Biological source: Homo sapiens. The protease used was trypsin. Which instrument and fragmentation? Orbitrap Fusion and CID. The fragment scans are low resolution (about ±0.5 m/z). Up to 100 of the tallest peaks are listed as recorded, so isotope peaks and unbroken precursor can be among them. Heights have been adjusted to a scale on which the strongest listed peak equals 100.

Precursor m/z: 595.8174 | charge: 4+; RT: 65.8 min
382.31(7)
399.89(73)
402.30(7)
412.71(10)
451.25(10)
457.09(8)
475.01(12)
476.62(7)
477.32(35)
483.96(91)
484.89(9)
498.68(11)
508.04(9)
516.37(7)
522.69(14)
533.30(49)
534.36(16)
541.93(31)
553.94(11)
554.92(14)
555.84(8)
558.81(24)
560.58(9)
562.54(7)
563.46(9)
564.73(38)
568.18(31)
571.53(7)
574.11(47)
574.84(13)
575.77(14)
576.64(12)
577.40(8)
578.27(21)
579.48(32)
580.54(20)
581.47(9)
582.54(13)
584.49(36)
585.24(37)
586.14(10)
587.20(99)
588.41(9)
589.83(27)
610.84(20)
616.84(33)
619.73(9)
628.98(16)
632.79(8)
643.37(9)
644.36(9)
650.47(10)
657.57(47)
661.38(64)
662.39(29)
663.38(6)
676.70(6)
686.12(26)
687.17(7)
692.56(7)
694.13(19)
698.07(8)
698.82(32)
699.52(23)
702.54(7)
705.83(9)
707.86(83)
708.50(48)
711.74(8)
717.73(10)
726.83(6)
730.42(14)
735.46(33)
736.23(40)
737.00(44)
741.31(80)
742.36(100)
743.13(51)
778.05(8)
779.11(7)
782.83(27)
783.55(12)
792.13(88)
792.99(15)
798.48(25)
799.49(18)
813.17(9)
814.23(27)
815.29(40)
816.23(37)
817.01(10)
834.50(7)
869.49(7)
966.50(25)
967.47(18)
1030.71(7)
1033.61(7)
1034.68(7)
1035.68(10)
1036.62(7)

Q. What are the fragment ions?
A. y3 402.30, y4 533.30, y5 661.38, y6 798.48, y6++ 399.89, y7 869.49, y8 966.50, y8++ 483.96, b3++ 477.32, b4++ 541.93, b6++ 628.98, b7++ 657.57, b8++ 707.86, b10++ 792.13, b11+++ 574.11, b12+++ 616.84, b15+++ 736.23, y5-H2O 643.37, y5 iso1 662.39, y8 iso1 967.47

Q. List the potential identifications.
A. [TMTpro]-SK[TMTpro]EESSGTPAHQMNLR (high)

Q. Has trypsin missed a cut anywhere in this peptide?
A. 1 missed, following K2.

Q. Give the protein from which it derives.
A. Fermitin family homolog 2 (FERMT2, Q96AC1), residues 409 to 424.

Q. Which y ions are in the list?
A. y3, y4, y5, y6, y7 and y8.